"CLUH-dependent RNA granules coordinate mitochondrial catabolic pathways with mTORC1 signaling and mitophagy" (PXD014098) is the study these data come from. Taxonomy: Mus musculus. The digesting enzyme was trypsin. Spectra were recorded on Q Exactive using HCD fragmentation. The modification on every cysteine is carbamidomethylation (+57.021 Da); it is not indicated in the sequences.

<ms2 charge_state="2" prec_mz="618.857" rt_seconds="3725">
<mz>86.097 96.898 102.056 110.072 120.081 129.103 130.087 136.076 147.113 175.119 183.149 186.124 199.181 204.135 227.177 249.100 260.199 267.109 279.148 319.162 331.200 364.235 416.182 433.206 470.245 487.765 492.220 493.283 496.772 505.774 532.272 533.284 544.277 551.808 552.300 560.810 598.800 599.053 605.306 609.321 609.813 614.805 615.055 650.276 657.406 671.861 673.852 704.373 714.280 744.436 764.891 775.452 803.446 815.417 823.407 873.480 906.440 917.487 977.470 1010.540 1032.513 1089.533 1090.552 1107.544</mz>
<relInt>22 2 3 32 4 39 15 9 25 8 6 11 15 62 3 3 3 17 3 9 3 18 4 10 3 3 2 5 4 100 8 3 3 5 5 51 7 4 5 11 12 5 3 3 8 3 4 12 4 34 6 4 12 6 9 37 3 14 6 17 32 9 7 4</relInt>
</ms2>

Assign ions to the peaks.
175.12 is y1 +R | 657.41 is y6 | 744.44 is y7 +S | 873.48 is y8 +E | 1010.54 is y9 +H | 505.77 is y9^2 | 227.18 is b2 +II | 364.24 is b3 +H | 493.28 is b4 +E | 496.77 is y9-18^2 | 199.18 is a2 | 86.10 is L/I immonium | 102.06 is E immonium | 110.07 is H immonium

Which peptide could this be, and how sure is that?
IIHESGAQILR - secure
Probably co-isolated: DGYRLVVNDGK/2 at m/z 618.32, with 147.11 is y1 | 204.14 is y2 | 319.16 is y3 | 433.21 is y4 | 492.22 is b4 | 532.27 is y5 | 605.31 is b5 | 704.37 is b6 | 803.45 is b7 | 917.49 is b8 | 1032.51 is b9 | 1089.53 is b10